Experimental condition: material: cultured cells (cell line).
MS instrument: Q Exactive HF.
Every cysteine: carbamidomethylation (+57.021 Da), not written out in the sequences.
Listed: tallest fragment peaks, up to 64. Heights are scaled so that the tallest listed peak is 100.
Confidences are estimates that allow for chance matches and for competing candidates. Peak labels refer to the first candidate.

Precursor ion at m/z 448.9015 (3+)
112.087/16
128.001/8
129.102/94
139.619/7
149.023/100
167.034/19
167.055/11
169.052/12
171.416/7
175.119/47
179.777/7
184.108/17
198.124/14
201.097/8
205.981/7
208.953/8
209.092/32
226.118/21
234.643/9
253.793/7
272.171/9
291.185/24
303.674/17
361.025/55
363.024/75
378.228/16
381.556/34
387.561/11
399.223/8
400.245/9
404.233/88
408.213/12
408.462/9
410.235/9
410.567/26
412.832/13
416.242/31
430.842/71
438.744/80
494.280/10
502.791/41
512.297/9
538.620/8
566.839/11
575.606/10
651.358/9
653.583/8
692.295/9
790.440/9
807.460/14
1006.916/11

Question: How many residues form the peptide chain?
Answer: The peptide is 10 residues long.

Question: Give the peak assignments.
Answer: 175.12 y1 +R, 234.64 y3++ +HR, 291.19 y4++ +I, 807.46 y6 +PE, 404.23 y6++, 790.44 y6-NH3, 438.74 y7-H3PO4++, 502.79 y8-H3PO4++, 566.84 y9-H3PO4++, 226.12 b2-NH3, 416.24 parent-H3PO4+++, 112.09 imm. R-NH3

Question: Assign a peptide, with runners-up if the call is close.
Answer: NKKS(+79.97)PEIHRR
Estimated confidence: 0.99